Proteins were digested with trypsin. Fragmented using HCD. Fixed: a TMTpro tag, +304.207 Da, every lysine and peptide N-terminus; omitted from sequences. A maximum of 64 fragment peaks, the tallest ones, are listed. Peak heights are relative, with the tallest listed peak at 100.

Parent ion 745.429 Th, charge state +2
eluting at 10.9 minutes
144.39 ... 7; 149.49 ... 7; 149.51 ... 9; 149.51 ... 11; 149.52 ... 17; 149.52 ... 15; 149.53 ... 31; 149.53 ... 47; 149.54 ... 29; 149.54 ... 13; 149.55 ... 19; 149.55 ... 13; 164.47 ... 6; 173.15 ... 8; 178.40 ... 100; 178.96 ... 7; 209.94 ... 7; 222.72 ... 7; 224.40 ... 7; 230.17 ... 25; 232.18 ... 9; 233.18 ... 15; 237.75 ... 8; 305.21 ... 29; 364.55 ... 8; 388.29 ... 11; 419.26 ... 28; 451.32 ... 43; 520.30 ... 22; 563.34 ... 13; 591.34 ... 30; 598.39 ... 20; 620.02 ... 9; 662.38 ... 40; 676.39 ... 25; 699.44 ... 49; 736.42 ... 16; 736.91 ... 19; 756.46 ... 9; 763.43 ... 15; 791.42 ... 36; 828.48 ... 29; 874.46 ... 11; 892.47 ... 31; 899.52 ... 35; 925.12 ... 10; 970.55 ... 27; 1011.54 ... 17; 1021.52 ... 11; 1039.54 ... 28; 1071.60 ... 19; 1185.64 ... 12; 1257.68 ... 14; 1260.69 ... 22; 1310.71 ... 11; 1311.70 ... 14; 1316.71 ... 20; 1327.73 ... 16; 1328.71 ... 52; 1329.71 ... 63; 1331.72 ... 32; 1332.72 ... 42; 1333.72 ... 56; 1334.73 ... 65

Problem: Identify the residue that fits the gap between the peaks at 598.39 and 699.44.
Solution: The peaks are 101.05 apart, matching threonine (T) with residue mass 101.05.

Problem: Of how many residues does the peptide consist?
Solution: Length: 8 residues.

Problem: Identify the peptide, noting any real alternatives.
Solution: NTAAETFK
Chance of being right: 99%
Lower-ranked matches: n/a

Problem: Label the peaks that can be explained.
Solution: 451.32: y1+ | 598.39: y2+ | 699.44: y3+ | 828.48: y4+ | 899.52: y5+ | 970.55: y6+ | 1071.60: y7+ | 419.26: b1+ | 520.30: b2+ | 591.34: b3+ | 662.38: b4+ | 791.42: b5+ | 892.47: b6+ | 1039.54: b7+ | 874.46: b6-H2O+ | 1021.52: b7-H2O+ | 563.34: a3+ | 763.43: a5+ | 1011.54: a7+ | 736.42: precursor-H2O++ | 736.91: precursor-NH3++ | 305.21: whole tag